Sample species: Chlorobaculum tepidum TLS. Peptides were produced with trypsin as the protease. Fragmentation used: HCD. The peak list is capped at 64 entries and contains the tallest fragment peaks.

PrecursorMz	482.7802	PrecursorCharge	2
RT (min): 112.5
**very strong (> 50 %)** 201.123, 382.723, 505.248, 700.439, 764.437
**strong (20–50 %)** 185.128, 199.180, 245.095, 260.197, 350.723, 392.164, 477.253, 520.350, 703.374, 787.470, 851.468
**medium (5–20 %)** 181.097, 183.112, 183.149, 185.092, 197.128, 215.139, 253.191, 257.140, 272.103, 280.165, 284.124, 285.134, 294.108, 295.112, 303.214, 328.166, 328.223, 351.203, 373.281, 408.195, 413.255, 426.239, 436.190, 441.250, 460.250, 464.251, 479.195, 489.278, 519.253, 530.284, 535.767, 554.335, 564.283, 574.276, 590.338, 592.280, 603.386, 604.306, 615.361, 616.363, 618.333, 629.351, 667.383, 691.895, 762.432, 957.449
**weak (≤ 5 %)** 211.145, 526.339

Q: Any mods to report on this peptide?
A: Yes - oxidation on M4.

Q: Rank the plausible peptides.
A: ISPM(+15.99)FILK
Estimated probability: 99%

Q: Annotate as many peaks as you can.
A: 183.11 = b2-18, 201.12 = b2, 260.20 = y2, 280.17 = b3-18, 350.72 = y6-64(2+), 373.28 = y3, 382.72 = y6(2+), 392.16 = int. PM(+15.99)F, 408.20 = int. M(+15.99)FI, 426.24 = y7(2+), 479.20 = int. SPM(+15.99)F, 505.25 = int. PM(+15.99)FI, 520.35 = y4, 564.28 = a5, 592.28 = b5, 603.39 = y5-64, 618.33 = int. PM(+15.99)FIL, 667.38 = y5, 700.44 = y6-64, 764.44 = y6, 787.47 = y7-64, 851.47 = y7

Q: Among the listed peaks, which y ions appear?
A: y2, y3, y4, y5, y6 and y7.

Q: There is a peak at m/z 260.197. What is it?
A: The identity of the m/z 260.197 peak is y2: the last 2 residues (LK), charge 1+.

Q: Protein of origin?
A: Hydrogenase, methyl-violgen-reducing type, delta subunit (mvhD, Q8KD10), residues 47 to 54.